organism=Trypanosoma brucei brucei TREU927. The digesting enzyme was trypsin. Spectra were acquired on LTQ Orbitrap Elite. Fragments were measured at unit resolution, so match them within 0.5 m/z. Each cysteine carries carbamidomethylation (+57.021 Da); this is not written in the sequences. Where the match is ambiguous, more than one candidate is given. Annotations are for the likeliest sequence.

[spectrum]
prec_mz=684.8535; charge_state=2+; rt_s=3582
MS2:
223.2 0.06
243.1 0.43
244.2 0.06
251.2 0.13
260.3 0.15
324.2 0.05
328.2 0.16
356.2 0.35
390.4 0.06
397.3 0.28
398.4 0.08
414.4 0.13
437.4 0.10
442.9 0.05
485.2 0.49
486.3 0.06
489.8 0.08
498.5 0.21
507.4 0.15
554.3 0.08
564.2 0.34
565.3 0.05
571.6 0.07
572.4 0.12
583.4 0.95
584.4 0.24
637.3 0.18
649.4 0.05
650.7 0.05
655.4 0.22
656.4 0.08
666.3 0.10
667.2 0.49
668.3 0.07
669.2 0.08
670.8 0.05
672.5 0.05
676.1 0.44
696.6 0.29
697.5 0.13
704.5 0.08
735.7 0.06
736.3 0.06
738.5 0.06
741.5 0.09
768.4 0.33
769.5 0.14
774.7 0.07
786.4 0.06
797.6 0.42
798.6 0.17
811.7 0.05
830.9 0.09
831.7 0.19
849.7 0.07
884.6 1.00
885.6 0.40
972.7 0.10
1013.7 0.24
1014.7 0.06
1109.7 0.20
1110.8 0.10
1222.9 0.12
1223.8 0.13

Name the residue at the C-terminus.
Lysine, written K.

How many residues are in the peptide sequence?
11 residues long.

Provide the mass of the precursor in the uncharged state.
A neutral mass of 1367.692 Da follows from (m/z − 1.00728) × 2.

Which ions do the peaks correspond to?
y2 +LK (260.3), y3 +H (397.3), y4 +W (583.4), y5 +L (696.6), y6 +T (797.6), y7 +S (884.6), y7++ (442.9), y8 +E (1013.7), y8++ (507.4), y9++ +L (564.2), b2 +(pyro)-QM (243.1), b3 +L (356.2), b4 +E (485.2), b5 +S (572.4), b7 +TL (786.4), y6-H2O++ (390.4), y8-H2O++ (498.5), b5-H2O (554.3), b6-H2O (655.4), b7-H2O (768.4), a3 (328.2), b9 or y9-NH3 (1109.7), parent-H2O++ (676.1), y3 isotope (398.4), b4 isotope (486.3), y4 isotope (584.4), y5 isotope (697.5), b7-H2O isotope (769.5), y6 isotope (798.6), y7 isotope (885.6), y8 isotope (1014.7)

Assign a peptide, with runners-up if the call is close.
1. (pyro)-QMLESTLWHLK (0.99)